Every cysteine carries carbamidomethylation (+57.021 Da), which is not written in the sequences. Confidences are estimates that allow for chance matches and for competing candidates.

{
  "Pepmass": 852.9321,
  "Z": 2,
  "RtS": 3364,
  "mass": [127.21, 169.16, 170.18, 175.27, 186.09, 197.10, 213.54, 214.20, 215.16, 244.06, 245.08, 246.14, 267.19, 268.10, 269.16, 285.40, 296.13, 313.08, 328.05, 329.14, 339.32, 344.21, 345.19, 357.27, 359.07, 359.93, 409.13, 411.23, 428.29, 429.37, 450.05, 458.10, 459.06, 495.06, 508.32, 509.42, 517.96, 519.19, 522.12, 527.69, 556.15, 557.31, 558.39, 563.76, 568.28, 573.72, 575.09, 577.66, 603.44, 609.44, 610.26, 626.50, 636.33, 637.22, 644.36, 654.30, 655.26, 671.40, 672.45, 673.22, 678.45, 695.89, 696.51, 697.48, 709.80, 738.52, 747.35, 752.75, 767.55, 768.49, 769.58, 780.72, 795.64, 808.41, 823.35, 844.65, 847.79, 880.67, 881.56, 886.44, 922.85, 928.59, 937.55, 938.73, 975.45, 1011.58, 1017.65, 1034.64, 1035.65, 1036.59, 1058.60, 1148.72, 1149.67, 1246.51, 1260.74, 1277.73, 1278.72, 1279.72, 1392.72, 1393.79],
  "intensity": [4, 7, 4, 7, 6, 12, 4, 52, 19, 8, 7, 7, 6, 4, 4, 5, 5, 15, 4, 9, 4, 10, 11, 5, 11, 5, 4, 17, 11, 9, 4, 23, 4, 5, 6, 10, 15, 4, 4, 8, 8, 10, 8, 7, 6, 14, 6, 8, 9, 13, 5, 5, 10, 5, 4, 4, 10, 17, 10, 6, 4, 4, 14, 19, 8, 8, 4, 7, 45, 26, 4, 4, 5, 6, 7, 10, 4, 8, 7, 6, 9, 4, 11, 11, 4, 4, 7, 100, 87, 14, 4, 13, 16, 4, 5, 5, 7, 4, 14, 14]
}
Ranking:
* VNVDENPGIASTYGIR, confident, 99%
Mods: none
Calculated mass: 1703.8479 Da
Mass error: +1.0 ppm
Intensity explained: 44%
Precursor neutral mass: 1703.850 Da
Order taken from the database: V1-N2, G14-I15
Assigned peaks:
ion	m/z
y1	175.27
y3	345.19
y4	508.32
y5	609.44
y6	696.51
y7	767.55
y8	880.67
y9	937.55
y10	1034.64
y10++	517.96
y11	1148.72
y11++	575.09
y12	1277.73
y13	1392.72
b2	214.20
b4	428.29
b5	557.31
b6	671.40
b7	768.49
y6-H2O	678.45
y10-NH3	1017.65
y12-NH3	1260.74
b2-NH3	197.10
b4-NH3	411.23
b6-NH3	654.30
b8-NH3	808.41
a3	285.40
y5 M+1	610.26
b7 M+1	769.58
y13 M+1	1393.79

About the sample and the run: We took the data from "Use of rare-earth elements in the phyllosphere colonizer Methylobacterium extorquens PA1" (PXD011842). The sample under study is from Methylorubrum extorquens PA1. Sample conditions: strain: PA1; material: bacterial cells. Digestion: trypsin. Instrument: Orbitrap Fusion; fragmentation: HCD. Fragment masses are of low resolution, good to about 0.5 m/z.